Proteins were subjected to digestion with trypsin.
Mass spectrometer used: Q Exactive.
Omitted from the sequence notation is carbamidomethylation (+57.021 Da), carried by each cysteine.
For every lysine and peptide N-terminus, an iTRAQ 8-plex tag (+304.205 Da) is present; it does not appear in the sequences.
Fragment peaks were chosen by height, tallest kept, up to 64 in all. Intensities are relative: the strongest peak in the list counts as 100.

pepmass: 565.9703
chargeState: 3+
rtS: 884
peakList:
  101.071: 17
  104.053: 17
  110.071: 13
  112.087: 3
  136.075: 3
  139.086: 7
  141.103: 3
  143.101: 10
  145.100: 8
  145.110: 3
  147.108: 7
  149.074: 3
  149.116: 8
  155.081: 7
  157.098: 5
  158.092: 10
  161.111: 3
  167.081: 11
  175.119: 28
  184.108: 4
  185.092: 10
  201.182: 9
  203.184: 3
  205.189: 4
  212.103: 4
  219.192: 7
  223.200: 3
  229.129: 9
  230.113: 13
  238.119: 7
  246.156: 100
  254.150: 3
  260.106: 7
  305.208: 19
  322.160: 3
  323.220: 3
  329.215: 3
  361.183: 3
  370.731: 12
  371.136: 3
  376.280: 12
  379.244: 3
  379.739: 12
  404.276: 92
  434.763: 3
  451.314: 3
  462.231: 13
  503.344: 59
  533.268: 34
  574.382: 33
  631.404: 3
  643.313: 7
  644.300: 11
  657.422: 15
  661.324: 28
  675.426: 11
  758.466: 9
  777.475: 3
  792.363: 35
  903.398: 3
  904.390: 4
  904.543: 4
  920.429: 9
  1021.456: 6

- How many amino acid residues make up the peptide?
  Its length is 13 residues.

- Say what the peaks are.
  101.071 → immonium Q
104.053 → immonium M
112.087 → immonium R-NH3
158.092 → y1-NH3
175.119 → y1
212.103 → int TQ-H2O
229.129 → y2-NH3
230.113 → int TQ
246.156 → y2
260.106 → int QM
322.160 → y6-H2O^2
361.183 → y3
376.280 → a1
404.276 → b1
462.231 → y4
503.344 → b2
533.268 → y5
574.382 → b3
643.313 → y6-H2O
644.300 → y6-NH3
657.422 → b4-H2O
661.324 → y6
675.426 → b4
758.466 → b5-H2O
792.363 → y7
903.398 → y8-NH3
904.543 → b6
920.429 → y8
1021.456 → y9

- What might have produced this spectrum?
  VVATTQMQATDAR
Est. probability: 0.99

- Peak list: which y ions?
  y1, y2, y3, y4, y5, y6, y7, y8 and y9.

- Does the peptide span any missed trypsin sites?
  No, none.